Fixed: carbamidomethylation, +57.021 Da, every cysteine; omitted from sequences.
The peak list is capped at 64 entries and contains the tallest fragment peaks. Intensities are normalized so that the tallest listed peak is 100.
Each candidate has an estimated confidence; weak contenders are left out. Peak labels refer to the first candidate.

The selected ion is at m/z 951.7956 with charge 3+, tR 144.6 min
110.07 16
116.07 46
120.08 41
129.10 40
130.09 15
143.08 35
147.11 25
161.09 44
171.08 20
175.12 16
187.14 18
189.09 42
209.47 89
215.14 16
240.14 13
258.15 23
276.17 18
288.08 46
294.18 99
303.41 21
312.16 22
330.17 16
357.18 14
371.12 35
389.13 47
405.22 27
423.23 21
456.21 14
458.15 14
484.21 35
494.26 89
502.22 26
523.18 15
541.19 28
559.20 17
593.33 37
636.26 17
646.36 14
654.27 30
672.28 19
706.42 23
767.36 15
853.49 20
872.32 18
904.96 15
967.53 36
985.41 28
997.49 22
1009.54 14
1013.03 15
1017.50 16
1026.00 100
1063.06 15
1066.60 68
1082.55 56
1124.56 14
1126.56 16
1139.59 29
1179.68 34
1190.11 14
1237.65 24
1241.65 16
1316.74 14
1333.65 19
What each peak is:
y1+ 147.11
y2+ 294.18
y3+ 423.23
y4+ 494.26
y5+ 593.33
y6+ 706.42
y7+ 853.49
y8+ 967.53
y9+ 1066.60
y10+ 1179.68
y11+ 1316.74
y17++ 997.49
y18++ 1026.00
y19++ 1082.55
b2+ 189.09
y1-H2O+ 129.10
y1-NH3+ 130.09
y2-H2O+ 276.17
y3-H2O+ 405.22
y18-NH3++ 1017.50
b2-H2O+ 171.08
b5-H2O+ 458.15
b6-H2O+ 559.20
b7-H2O+ 672.28
a2+ 161.09
internal TL-CO 187.14
internal TL 215.14
internal N[+0.9840]GD 288.08
internal DTL-H2O 312.16
internal DTL 330.17
internal LGGE 357.18
internal TN[+0.9840]GD 389.13
H immonium 110.07
F immonium 120.08
Call: STN[+0.9840]GDTLLGGEDFDNHIVNFLVAEFK
Confidence: strong
Monoisotopic mass: 2852.3505 Da
Precursor error: +5.1 ppm
Bond coverage: 15 of 25
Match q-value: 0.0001
Protein's organism: Drosophila melanogaster
Precursor neutral mass: 2852.365 Da
Residues the ladder does not order: S1-T2, N3-L7, G10-N15

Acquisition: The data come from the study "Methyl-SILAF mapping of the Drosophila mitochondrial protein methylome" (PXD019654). Material from Drosophila melanogaster was analysed. Proteins were subjected to digestion with trypsin. These are HCD spectra.